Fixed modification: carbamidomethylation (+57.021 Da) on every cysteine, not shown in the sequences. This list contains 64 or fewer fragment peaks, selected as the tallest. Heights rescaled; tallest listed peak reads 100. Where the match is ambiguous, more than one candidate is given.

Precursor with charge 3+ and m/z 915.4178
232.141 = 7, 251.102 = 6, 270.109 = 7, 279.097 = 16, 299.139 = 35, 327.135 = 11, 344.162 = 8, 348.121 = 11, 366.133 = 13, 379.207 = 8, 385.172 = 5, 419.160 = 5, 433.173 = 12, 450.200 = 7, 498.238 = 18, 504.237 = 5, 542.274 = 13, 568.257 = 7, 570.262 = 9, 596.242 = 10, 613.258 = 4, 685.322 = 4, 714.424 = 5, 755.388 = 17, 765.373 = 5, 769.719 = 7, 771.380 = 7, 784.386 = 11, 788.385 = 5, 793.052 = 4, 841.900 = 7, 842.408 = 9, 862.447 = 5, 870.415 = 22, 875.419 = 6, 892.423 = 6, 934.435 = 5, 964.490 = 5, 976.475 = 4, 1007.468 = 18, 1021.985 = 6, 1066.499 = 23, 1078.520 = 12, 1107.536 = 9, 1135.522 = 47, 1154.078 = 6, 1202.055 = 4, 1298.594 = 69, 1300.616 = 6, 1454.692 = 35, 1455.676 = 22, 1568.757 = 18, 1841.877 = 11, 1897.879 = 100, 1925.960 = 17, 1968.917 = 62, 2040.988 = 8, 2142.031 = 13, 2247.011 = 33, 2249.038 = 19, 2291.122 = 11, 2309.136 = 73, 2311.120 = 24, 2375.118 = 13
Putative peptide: YYK(carb)DYAGGTDLGVYGAHDNVYFGR
Certainty: 90%
Formula: C125H170N32O39; Monoisotopic mass: 2743.2303 Da; Precursor mass error: +0.5 ppm
Explained peaks:
232.141  y2
251.102  internal DY-CO
279.097  internal DY
299.139  a2
327.135  b2
379.207  y3
450.200  internal YK(carb)D
498.238  b3
504.237  y8^2
542.274  y4
568.257  y10^2
596.242  b4-NH3
613.258  b4
755.388  y6
784.386  y14^2
841.900  y15^2
842.408  y15^2 isotope
870.415  y7
892.423  y16^2
1007.468  y8
1066.499  y20^2
1078.520  y9
1135.522  y10
1298.594  y11
1454.692  y13
1897.879  y18
1968.917  y19
2247.011  y21

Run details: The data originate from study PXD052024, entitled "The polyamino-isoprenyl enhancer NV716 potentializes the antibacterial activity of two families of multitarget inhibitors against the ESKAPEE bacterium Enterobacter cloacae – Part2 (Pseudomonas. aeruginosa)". The analysed material came from Pseudomonas aeruginosa BWHPSA046. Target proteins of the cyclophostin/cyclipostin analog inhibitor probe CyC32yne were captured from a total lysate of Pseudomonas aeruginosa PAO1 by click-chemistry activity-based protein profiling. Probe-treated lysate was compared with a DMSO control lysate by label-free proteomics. Recorded for this sample: strain: PAO1; material: total cell lysate; extract: streptavidin enrichment of desthiobiotin-clicked proteins. Protein digestion was performed with trypsin. Analysis was carried out on Q Exactive Plus. Note that fragments of known charge are reported as if singly charged.